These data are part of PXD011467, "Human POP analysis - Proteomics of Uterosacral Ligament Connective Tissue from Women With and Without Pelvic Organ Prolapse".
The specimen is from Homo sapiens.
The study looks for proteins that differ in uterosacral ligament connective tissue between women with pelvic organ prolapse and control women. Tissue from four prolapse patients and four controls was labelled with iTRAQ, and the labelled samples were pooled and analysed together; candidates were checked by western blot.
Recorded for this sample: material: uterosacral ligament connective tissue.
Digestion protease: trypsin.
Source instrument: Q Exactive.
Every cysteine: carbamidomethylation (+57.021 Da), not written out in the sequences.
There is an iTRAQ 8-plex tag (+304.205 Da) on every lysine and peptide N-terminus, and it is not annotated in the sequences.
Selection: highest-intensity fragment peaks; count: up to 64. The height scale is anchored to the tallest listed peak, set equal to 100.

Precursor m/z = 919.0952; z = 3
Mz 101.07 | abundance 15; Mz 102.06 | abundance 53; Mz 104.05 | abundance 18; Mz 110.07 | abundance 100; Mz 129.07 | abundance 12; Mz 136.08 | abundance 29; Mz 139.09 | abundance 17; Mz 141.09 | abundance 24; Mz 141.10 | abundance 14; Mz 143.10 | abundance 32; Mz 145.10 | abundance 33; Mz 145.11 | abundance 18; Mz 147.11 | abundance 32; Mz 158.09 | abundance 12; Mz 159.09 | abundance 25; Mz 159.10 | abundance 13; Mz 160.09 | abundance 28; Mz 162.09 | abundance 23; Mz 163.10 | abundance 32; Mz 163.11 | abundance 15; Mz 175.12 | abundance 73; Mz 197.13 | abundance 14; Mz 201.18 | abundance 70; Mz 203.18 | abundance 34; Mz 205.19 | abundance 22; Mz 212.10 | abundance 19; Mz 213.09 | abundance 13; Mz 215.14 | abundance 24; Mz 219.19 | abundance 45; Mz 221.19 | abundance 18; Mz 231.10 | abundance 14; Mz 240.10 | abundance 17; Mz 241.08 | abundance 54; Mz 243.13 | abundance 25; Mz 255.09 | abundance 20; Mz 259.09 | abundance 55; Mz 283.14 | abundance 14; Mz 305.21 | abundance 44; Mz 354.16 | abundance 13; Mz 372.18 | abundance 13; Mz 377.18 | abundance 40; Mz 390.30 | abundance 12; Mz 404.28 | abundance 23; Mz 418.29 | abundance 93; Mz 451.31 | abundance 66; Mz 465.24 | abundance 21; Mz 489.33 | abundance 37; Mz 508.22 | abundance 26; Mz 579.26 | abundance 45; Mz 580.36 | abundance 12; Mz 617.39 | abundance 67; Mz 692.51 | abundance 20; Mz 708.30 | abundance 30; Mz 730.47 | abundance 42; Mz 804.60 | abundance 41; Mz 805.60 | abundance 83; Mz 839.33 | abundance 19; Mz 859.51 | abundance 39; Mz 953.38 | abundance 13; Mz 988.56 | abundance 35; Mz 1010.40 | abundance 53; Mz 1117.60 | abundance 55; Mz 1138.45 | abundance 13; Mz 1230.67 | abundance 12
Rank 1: IAQLEEELEEEQGNMEAMSDR
Confidence: 99%
Mods: only the fixed ones; Elemental formula: C105[13C]7H183N30[15N]O45S2; Share of listed intensity explained: 43%; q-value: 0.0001; Taxon: Homo sapiens; Neutral mass: 2754.264 Da
Ions assigned: 101.07 (imm. Q) | 102.06 (imm. E) | 104.05 (imm. M) | 158.09 (y1-NH3) | 175.12 (y1) | 305.21 (tag ion) | 354.16 (internal LEE-H2O) | 372.18 (internal LEE) | 377.18 (y3) | 390.30 (a1) | 418.29 (b1) | 489.33 (b2) | 508.22 (y4) | 579.26 (y5) | 617.39 (b3) | 708.30 (y6) | 730.47 (b4) | 839.33 (y7) | 859.51 (b5) | 953.38 (y8) | 988.56 (b6) | 1010.40 (y9) | 1117.60 (b7) | 1138.45 (y10) | 1230.67 (b8)